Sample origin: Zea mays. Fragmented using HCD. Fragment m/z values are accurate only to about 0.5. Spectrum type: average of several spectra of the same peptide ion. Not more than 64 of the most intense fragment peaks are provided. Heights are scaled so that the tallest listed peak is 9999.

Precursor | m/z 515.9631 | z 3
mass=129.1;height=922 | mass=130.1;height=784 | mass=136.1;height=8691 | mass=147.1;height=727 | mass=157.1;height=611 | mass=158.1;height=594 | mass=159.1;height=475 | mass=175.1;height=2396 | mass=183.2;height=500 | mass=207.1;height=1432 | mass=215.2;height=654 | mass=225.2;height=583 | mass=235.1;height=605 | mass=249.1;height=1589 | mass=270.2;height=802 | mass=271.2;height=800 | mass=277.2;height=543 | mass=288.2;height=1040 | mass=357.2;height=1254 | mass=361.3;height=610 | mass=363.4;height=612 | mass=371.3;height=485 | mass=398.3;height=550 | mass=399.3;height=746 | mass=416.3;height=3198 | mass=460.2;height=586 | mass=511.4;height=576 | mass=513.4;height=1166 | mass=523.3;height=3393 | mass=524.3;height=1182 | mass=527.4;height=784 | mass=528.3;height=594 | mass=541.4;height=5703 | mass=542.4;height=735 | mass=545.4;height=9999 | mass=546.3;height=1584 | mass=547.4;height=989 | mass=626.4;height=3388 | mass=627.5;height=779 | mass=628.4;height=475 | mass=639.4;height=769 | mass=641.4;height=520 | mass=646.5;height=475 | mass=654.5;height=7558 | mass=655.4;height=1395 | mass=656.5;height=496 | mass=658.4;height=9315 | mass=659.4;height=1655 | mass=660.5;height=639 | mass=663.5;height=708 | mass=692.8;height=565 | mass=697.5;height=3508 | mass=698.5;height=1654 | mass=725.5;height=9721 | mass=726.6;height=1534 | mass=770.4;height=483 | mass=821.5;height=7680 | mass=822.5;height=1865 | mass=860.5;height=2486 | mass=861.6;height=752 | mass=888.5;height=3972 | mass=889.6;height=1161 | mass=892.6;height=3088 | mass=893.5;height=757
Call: RISPSLAYLEQIR
Confidence: 99%
Next best: none
Backbone bonds with an ion: 10 of 12
Order taken from the database: R1-I2, P4-S5
Annotation:
129.1  a1
136.1  imm Y
175.1  y1
270.2  b2
288.2  y2
357.2  b3
363.4  b7++
398.3  y3-H2O
399.3  y3-NH3
416.3  y3
513.4  a5
523.3  b5-H2O
527.4  y4-H2O
541.4  b5
542.4  b5 isotope
545.4  y4
546.3  y4 isotope
641.4  y5-NH3
654.5  b6
655.4  b6 isotope
658.4  y5
659.4  y5 isotope
725.5  b7
726.6  b7 isotope
821.5  y6
822.5  y6 isotope
888.5  b8
889.6  b8 isotope
892.6  y7
893.5  y7 isotope